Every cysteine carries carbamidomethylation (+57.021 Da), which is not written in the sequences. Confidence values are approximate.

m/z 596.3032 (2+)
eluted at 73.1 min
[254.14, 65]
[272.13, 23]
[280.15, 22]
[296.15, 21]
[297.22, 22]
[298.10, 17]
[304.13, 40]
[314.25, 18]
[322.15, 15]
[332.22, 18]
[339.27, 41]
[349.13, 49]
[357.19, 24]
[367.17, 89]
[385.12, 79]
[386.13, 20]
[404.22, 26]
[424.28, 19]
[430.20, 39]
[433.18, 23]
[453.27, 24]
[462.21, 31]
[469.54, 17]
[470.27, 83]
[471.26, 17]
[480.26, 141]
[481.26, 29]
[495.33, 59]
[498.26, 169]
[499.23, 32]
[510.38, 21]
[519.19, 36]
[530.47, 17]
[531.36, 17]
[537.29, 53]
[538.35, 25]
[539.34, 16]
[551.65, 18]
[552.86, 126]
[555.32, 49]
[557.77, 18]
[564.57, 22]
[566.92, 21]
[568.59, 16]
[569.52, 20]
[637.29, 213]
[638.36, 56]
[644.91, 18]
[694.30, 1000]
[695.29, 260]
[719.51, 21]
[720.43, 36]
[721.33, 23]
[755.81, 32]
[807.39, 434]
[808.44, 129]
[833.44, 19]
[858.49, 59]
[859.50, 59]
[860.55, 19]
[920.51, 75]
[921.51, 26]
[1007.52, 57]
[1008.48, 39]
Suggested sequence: SPSLLGGFEER (0.99)
Formula: C52H82N14O18; Monoisotopic mass: 1190.5932 Da; Mass error: -1.1 ppm; Share of listed intensity explained: 78%; Protein's organism: Mesomycoplasma hyopneumoniae
Fragment ions: 254.14 (b3-H2O), 272.13 (b3), 304.13 (y2), 357.19 (a4), 367.17 (b4-H2O), 385.12 (b4), 386.13 (b4 13C), 404.22 (y7++), 433.18 (y3), 470.27 (a5), 480.26 (b5-H2O), 481.26 (b5-H2O 13C), 498.26 (b5), 499.23 (b5 13C), 537.29 (b6-H2O), 538.35 (b6-H2O 13C), 552.86 (y10++), 555.32 (b6), 637.29 (y5), 638.36 (y5 13C), 694.30 (y6), 695.29 (y6 13C), 807.39 (y7), 808.44 (y7 13C), 920.51 (y8), 921.51 (y8 13C), 1007.52 (y9), 1008.48 (y9 13C)

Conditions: Species listed for the study: Mesomycoplasma hyopneumoniae 232 and Mycoplasma feriruminatoris. Sample details: strain: 232; material: cells; medium: Hayflick medium without glucose with 0.5% sodium pyruvate; time: 48 h growth. The peptides result from digestion with trypsin. Note that the data were acquired on LTQ Orbitrap Velos with CID fragmentation. Fragment masses are of low resolution, good to about 0.5 m/z.